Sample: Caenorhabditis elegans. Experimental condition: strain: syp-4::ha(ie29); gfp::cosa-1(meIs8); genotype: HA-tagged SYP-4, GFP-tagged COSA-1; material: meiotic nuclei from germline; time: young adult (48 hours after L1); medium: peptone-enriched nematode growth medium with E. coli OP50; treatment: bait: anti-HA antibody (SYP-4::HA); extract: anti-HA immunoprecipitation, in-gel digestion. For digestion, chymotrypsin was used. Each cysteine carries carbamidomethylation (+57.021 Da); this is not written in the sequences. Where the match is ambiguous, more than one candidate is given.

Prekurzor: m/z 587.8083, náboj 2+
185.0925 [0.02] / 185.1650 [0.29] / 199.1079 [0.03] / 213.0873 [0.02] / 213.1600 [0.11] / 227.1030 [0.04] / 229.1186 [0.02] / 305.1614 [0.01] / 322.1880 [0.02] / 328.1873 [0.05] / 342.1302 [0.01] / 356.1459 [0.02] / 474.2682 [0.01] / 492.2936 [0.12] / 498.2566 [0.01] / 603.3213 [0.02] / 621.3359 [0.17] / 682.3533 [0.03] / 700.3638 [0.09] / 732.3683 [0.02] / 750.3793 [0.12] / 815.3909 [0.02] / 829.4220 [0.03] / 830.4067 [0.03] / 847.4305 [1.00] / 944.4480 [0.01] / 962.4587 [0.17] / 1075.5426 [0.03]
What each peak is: 322.1880 [y2], 492.2936 [y4], 621.3359 [y5], 750.3793 [y6], 847.4305 [y7], 962.4587 [y8], 1075.5426 [y9], 213.1600 [b2], 328.1873 [b3], 305.1614 [y2-NH3], 603.3213 [y5-H2O], 732.3683 [y6-H2O], 829.4220 [y7-H2O], 830.4067 [y7-NH3], 944.4480 [y8-H2O], 185.1650 [a2], 185.0925 [int. DP-CO], 199.1079 [int. PE-CO], 213.0873 [int. DP], 227.1030 [int. PE], 229.1186 [int. LD], 342.1302 [int. DPE], 356.1459 [int. PEE], 682.3533 [int. PEEGIR]
Ranking:
1. VLDPEEGIRF: very strong
Modifications: none
Molecular formula: C53H83N13O17
Monoisotopic mass: 1173.6030 Da
Precursor mass error: -0.8 ppm
Share of listed intensity explained: 95%
Taxon: Caenorhabditis elegans
Termini: one end was not made by the enzyme